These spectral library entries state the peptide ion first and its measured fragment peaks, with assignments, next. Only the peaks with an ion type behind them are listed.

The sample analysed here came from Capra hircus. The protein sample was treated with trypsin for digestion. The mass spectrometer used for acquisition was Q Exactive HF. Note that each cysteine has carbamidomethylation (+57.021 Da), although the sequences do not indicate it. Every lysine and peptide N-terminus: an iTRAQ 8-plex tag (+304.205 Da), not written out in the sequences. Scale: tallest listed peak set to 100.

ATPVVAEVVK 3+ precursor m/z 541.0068
m/z 102.055 (I=18.5) Imm-E
m/z 169.133 (I=8.2) int PV-CO
m/z 171.113 (I=9.1) int VA
m/z 173.092 (I=7.7) int AE-CO
m/z 197.128 (I=7.5) int PV
m/z 201.087 (I=22.1) int AE
m/z 201.124 (I=5.6) int EV-CO
m/z 229.119 (I=3.7) int EV
m/z 300.155 (I=7.5) int VAE
m/z 376.245 (I=33.5) b1
m/z 451.314 (I=64.4) y1
m/z 459.283 (I=39.8) b2-H2O
m/z 477.293 (I=65.0) b2
m/z 550.383 (I=50.3) y2
m/z 645.421 (I=21.7) a4
m/z 649.451 (I=12.7) y3
m/z 673.414 (I=100.0) b4
m/z 744.486 (I=5.5) a5
m/z 772.482 (I=30.8) b5
m/z 778.494 (I=5.7) y4
m/z 843.524 (I=16.2) b6
m/z 849.520 (I=5.6) y5
m/z 972.565 (I=19.6) b7
P(correct): 0.99

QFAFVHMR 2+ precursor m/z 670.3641
m/z 110.071 (I=100.0) Imm-H
m/z 112.087 (I=8.4) Imm-R-NH3
m/z 158.093 (I=9.6) y1-NH3
m/z 175.119 (I=64.3) y1
m/z 219.114 (I=6.4) int FA
m/z 237.136 (I=9.6) int VH
m/z 241.112 (I=6.7) int HM-CO
m/z 269.107 (I=26.5) int HM
m/z 289.134 (I=9.8) y2-NH3
m/z 305.210 (I=11.1) intact tag
m/z 306.160 (I=15.9) y2
m/z 384.201 (I=7.1) int FVH
m/z 405.277 (I=11.5) a1
m/z 426.193 (I=45.3) y3-NH3
m/z 433.268 (I=55.2) b1
m/z 443.217 (I=28.4) y3
m/z 455.242 (I=7.5) int AFVH
m/z 525.261 (I=16.3) y4-NH3
m/z 542.286 (I=17.2) y4
m/z 580.340 (I=14.3) b2
m/z 651.377 (I=30.3) b3
m/z 689.355 (I=17.6) y5
m/z 760.395 (I=35.9) y6
m/z 798.442 (I=38.3) b4
m/z 897.506 (I=22.5) b5
m/z 907.460 (I=56.1) y7
P(correct): 0.99

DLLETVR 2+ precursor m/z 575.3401
m/z 102.055 (I=12.4) Imm-E
m/z 112.087 (I=11.0) Imm-R-NH3
m/z 158.092 (I=22.0) y1-NH3
m/z 173.129 (I=16.0) int TV-CO
m/z 175.119 (I=97.1) y1
m/z 199.181 (I=4.7) int LL-CO
m/z 201.124 (I=18.5) int TV
m/z 227.175 (I=5.0) int LL
m/z 243.134 (I=8.8) int LE
m/z 257.161 (I=16.3) y2-NH3
m/z 274.188 (I=12.4) y2
m/z 358.209 (I=11.7) y3-NH3
m/z 375.235 (I=36.3) y3
m/z 420.235 (I=100.0) b1
m/z 487.250 (I=5.5) y4-NH3
m/z 504.278 (I=14.8) y4
m/z 505.327 (I=10.2) a2
m/z 533.320 (I=55.2) b2
m/z 566.335 (I=6.1) precursor-H2O++
m/z 617.362 (I=19.8) y5
m/z 618.412 (I=10.1) a3
m/z 646.404 (I=38.1) b3
m/z 730.446 (I=96.0) y6
m/z 775.446 (I=33.7) b4
m/z 858.483 (I=15.1) b5-H2O
m/z 876.496 (I=10.4) b5
P(correct): 0.99

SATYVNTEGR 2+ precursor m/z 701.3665
m/z 112.087 (I=36.0) Imm-R-NH3
m/z 136.075 (I=25.2) Imm-Y
m/z 158.092 (I=32.7) y1-NH3
m/z 175.119 (I=100.0) y1
m/z 232.141 (I=67.6) y2
m/z 392.243 (I=29.4) b1
m/z 462.226 (I=18.2) y4
m/z 564.323 (I=21.0) b3
m/z 576.268 (I=17.9) y5
m/z 675.344 (I=24.3) y6
m/z 727.393 (I=27.4) b4
m/z 838.401 (I=36.3) y7
m/z 939.448 (I=32.3) y8
m/z 1010.498 (I=31.8) y9
P(correct): 0.99

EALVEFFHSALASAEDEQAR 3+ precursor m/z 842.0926
m/z 102.055 (I=5.0) Imm-E
m/z 110.071 (I=100.0) Imm-H
m/z 158.093 (I=3.3) y1-NH3
m/z 175.119 (I=13.6) y1
m/z 225.099 (I=11.0) int HS
m/z 285.136 (I=4.9) int FH
m/z 374.214 (I=7.5) y3
m/z 434.253 (I=18.4) b1
m/z 503.260 (I=19.7) y4
m/z 505.287 (I=25.3) b2
m/z 590.380 (I=7.2) a3
m/z 618.273 (I=4.4) y5
m/z 618.375 (I=33.9) b3
m/z 639.349 (I=4.7) b8++
m/z 673.854 (I=10.3) b9-H2O++
m/z 674.354 (I=14.0) b9-H2O++ M+1
m/z 682.858 (I=3.8) b9++
m/z 709.380 (I=6.0) b10-H2O++
m/z 717.444 (I=19.7) b4
m/z 818.353 (I=4.2) y7
m/z 846.487 (I=41.1) b5
m/z 905.398 (I=14.4) y8
m/z 965.559 (I=6.6) a6
m/z 976.434 (I=17.0) y9
m/z 993.555 (I=18.2) b6
m/z 1089.524 (I=17.8) y10
m/z 1140.624 (I=12.0) b7
m/z 1160.555 (I=12.9) y11
m/z 1247.596 (I=20.2) y12
m/z 1384.625 (I=6.4) y13
P(correct): 0.99